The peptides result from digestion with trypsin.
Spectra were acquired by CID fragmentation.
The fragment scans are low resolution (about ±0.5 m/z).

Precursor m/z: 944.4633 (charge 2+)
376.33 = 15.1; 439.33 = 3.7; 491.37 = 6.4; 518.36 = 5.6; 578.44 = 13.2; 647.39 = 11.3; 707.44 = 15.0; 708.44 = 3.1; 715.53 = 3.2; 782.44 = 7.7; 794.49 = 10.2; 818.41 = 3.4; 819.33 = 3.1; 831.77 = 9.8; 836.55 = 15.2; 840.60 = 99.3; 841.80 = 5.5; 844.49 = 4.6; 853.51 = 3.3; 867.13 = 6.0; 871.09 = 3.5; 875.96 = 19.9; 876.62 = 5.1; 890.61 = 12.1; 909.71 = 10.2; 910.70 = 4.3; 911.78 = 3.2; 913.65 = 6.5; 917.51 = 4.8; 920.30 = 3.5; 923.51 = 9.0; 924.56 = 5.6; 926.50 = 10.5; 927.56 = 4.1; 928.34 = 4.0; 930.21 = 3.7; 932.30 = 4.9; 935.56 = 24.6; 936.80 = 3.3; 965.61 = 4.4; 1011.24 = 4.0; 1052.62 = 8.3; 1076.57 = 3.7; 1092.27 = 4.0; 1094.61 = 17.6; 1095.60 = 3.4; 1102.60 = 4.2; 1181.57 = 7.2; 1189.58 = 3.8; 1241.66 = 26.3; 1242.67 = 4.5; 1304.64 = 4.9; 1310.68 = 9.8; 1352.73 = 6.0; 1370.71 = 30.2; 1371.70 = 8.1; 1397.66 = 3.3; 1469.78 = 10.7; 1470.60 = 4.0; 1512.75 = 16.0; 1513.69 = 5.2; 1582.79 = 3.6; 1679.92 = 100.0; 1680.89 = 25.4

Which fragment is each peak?
ion	m/z
y(1)	376.33
y(2)	491.37
y(3)	578.44
y(4)	707.44
y(5)	836.55
y(6)	965.61
y(7)	1094.61
y(8)	1241.66
y(9)	1370.71
y(10)	1469.78
y(11)	1582.79
y(12)	1679.92
y(12)++	840.60
y(13)++	875.96
b(5)	518.36
b(6)	647.39
b(7)	794.49
b(8)	923.51
b(9)	1052.62
b(10)	1181.57
b(11)	1310.68
b(12)	1397.66
b(13)	1512.75
y(5)-H2O	818.41
y(7)-H2O	1076.57
y(9)-H2O	1352.73
y(12)-H2O++	831.77
prec-H2O++	935.56
y(4) iso1	708.44
b(8) iso1	924.56
y(7) iso1	1095.60
y(8) iso1	1242.67
y(9) iso1	1371.70
y(10) iso1	1470.60
b(13) iso1	1513.69
y(12) iso1	1680.89

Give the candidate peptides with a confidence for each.
HAPLVEFEEEESDK[+229.1629] - 0.99

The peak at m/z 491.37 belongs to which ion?
m/z 491.37 is labelled y(2), which refers to the last 2 residues (DK), charge 1+.